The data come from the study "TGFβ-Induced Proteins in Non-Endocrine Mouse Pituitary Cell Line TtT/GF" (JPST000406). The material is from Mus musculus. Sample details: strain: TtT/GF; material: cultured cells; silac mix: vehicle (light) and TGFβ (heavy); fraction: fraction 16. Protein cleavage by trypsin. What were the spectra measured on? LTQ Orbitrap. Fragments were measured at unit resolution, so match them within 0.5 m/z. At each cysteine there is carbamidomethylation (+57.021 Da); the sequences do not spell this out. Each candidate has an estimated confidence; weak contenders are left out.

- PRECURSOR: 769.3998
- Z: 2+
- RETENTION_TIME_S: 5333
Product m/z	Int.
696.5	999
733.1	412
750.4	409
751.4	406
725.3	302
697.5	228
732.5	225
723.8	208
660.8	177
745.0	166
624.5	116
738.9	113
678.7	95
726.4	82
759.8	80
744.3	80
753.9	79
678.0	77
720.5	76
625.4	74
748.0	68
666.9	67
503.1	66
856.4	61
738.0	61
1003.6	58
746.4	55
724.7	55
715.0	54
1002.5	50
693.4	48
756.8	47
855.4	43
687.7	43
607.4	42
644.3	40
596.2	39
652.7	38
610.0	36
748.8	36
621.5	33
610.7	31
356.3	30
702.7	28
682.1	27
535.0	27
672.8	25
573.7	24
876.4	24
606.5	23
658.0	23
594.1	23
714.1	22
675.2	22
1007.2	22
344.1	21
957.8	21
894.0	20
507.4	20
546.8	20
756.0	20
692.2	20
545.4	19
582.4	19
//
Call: GFLGCFPDIIGAHK(+6) (75%)
Peak labels: y6 (644.3), y8 (856.4), y9 (1003.6), b8-H2O (876.4)